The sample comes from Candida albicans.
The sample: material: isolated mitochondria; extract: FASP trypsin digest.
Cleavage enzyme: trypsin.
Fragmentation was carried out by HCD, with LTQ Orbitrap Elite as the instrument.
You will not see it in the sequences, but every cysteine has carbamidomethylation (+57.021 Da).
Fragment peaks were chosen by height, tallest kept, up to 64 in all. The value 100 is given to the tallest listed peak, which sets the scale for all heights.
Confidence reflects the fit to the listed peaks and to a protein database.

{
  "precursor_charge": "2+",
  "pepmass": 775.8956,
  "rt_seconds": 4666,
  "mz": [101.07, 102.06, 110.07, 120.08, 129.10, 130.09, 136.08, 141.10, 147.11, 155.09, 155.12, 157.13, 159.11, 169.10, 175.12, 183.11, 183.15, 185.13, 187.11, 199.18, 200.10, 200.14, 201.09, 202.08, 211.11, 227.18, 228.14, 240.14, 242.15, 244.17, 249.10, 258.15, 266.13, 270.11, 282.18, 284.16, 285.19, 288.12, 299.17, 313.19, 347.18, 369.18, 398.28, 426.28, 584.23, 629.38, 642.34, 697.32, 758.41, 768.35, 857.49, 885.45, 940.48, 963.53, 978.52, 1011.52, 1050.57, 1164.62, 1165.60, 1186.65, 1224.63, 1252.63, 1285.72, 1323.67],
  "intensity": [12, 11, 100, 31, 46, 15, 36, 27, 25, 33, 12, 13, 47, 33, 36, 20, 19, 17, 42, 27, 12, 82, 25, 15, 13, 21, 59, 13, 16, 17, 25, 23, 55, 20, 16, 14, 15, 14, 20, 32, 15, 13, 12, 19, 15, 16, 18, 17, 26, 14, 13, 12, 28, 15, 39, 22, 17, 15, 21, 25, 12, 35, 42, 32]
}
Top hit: NLASDSGYQVEIVR, probability 0.90
Mods: none | Precursor error: +1.9 ppm | Bond coverage: 6 of 13 | Protein: Vacuolar protein 8 (VAC8, Q59MN0) | Residues the ladder does not order: N1-L2, G7-V13
Ion assignments: 200.14 a2; 228.14 b2; 136.08 imm(Y); 175.12 y1; 1252.63 y11; 1323.67 y12; 1165.60 y10; 299.17 b3; 1050.57 y9; 963.53 y8; 211.11 b2-17; 369.18 b4-17; 101.07 imm(Q); 102.06 imm(E)